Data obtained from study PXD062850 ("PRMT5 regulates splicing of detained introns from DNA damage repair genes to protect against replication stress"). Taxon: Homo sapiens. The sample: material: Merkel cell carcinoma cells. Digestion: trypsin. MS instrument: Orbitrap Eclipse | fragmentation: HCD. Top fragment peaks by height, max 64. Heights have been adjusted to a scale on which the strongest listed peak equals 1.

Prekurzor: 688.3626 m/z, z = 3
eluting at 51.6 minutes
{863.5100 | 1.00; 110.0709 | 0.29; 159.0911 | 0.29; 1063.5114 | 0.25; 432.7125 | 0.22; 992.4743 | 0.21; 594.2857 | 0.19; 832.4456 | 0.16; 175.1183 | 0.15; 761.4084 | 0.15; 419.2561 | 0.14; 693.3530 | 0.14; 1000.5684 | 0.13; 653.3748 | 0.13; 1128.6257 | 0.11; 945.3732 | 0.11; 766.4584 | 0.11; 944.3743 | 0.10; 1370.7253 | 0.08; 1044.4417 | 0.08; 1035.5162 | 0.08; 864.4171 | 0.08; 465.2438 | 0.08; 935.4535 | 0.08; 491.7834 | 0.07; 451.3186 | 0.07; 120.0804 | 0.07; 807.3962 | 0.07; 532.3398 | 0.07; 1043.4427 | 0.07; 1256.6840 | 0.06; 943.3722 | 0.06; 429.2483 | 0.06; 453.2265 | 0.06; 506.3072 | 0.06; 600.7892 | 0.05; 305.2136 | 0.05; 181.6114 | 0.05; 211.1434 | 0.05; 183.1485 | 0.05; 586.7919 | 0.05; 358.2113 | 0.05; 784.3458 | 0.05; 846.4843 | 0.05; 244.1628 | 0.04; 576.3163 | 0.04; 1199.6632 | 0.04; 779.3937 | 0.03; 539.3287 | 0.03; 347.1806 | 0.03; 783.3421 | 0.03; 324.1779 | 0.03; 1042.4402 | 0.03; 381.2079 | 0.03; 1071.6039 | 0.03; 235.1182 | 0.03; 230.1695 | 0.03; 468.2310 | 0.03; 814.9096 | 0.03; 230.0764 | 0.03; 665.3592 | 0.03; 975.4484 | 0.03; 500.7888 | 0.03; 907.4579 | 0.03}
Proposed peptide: (tmtpro)-C(cam)EVNGAGAHPLFAFLR, near certain
Modifications: a TMTpro tag on the N-terminus and carbamidomethylation on C1
Theoretical neutral mass: 2062.0743 Da
Precursor mass error: -4.0 ppm
Backbone bonds with an ion: 14 of 15
Source protein: Glutathione peroxidase 1 (GPX1, P07203)
Position in protein: 115-130
Neutral mass: 2062.066 Da
Residues the ladder does not order: F14-L15
Annotation: 110.07 is immonium H, 120.08 is immonium F, 175.12 is y1, 183.15 is int. PL-CO, 211.14 is int. PL, 235.12 is int. HP, 305.21 is whole tag, 358.21 is int. PLF, 429.25 is int. PLFA, 465.24 is b1, 500.79 is y8²⁺, 506.31 is y4, 576.32 is int. PLFAF, 594.29 is b2, 600.79 is b9²⁺, 653.37 is y5, 665.36 is a3, 693.35 is b3, 766.46 is y6, 779.39 is b12²⁺, 807.40 is b4, 814.91 is b13²⁺, 846.48 is y7-NH3, 863.51 is y7, 864.42 is b5, 907.46 is a6, 935.45 is b6, 975.45 is b7-NH3, 992.47 is b7, 1000.57 is y8, 1035.52 is a8, 1063.51 is b8, 1071.60 is y9, 1128.63 is y10, 1199.66 is y11, 1256.68 is y12, 1370.73 is y13
Likely co-fragmented peptide: (tmtpro)-NINDAWVC(cam)TNDMFR (3+), giving 453.23 is y3, 532.34 is b2, 761.41 is b4, 783.34 is y6, 832.45 is b5, 943.37 is y7, 1042.44 is y8